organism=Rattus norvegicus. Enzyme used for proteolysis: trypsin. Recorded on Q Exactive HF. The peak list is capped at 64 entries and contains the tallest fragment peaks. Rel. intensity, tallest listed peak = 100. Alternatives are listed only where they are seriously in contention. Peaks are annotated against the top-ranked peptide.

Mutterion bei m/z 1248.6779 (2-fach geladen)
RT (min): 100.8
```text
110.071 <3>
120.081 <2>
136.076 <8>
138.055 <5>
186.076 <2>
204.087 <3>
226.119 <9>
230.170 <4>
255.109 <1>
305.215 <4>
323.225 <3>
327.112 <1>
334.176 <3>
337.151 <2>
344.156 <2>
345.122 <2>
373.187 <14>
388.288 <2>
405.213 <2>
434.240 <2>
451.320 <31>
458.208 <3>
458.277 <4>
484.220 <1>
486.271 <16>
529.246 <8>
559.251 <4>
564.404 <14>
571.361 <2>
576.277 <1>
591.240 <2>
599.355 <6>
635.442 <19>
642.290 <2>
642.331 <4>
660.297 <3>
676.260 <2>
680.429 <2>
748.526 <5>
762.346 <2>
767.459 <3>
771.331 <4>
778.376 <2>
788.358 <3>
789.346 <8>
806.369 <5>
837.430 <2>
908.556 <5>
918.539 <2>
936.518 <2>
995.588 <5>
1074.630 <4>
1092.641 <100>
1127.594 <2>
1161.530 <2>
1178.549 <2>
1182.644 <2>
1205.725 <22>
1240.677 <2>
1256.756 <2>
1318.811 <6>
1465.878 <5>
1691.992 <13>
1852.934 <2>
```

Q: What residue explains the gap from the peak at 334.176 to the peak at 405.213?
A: The gap amounts to 71.037; the matching residue is alanine (A) at residue mass 71.037.

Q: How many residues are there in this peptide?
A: Number of residues: 20.

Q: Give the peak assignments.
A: 120.081 -> F immonium; 136.076 -> Y immonium; 226.119 -> PQ internal; 305.215 -> cleaved tag; 327.112 -> PSC(cam)-H2O internal; 334.176 -> b3+; 344.156 -> AGNT internal; 345.122 -> PSC(cam) internal; 373.187 -> PQF internal; 405.213 -> b4+; 451.320 -> y1+; 458.208 -> IPSC(cam) internal; 486.271 -> PQFI internal; 529.246 -> PSC(cam)IA internal; 559.251 -> b6-NH3+; 564.404 -> y2+; 576.277 -> b6+; 599.355 -> PQFII internal; 635.442 -> y3+; 642.331 -> PSC(cam)IAI internal; 660.297 -> b7-NH3+; 748.526 -> y4+; 778.376 -> a8+; 788.358 -> b8-H2O+; 789.346 -> b8-NH3+; 806.369 -> b8+; 908.556 -> y5+; 995.588 -> y6+; 1074.630 -> y7-H2O+; 1092.641 -> y7+; 1161.530 -> b11-NH3+; 1178.549 -> b11+; 1205.725 -> y8+; 1318.811 -> y9+; 1465.878 -> y10+

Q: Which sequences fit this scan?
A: LGYAGNTEPQFIIPSC(cam)IAIK(tmtpro)
Estimated probability: 99%

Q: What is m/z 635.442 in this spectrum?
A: m/z 635.442 is identified as y3+, representing the last 3 residues (AIK), charge 1+.